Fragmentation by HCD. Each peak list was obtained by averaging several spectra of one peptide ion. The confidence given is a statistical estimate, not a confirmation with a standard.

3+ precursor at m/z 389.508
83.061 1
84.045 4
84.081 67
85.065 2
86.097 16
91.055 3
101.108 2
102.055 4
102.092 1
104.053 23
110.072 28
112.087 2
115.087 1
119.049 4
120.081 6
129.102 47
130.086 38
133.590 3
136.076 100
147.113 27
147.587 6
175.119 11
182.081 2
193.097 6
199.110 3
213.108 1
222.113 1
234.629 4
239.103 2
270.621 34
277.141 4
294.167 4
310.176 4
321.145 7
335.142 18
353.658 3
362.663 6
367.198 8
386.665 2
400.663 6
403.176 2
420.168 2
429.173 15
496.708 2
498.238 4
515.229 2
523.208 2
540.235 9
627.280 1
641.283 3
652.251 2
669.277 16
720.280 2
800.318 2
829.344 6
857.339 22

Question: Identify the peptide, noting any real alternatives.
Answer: HRMDEMGYK
Confidence in the match: 0.99
Not ruled out: nothing close

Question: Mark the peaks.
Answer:
147.113 → y_1
310.176 → y_2
367.198 → y_3
498.238 → y_4
627.280 → y_5
515.229 → y_8++
294.167 → b_2
147.587 → b_2++
213.108 → b_3++
540.235 → b_4
270.621 → b_4++
669.277 → b_5
335.142 → b_5++
800.318 → b_6
400.663 → b_6++
857.339 → b_7
429.173 → b_7++
129.102 → y_1-H2O
130.086 → y_1-NH3
277.141 → b_2-NH3
523.208 → b_4-NH3
652.251 → b_5-NH3
420.168 → b_7-H2O++
641.283 → a_5
829.344 → a_7
403.176 → int(RMD)
84.045 → imm. E-H2O
84.081 → imm. K-NH3
101.108 → imm. K
102.055 → imm. E
104.053 → imm. M
110.072 → imm. H
112.087 → imm. R-NH3
136.076 → imm. Y

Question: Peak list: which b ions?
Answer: b2, b3, b4, b5, b6 and b7.

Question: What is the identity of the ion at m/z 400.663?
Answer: Ion: b_6++. m/z: 400.663. Corresponds to the first 6 residues (HRMDEM), charge 2+.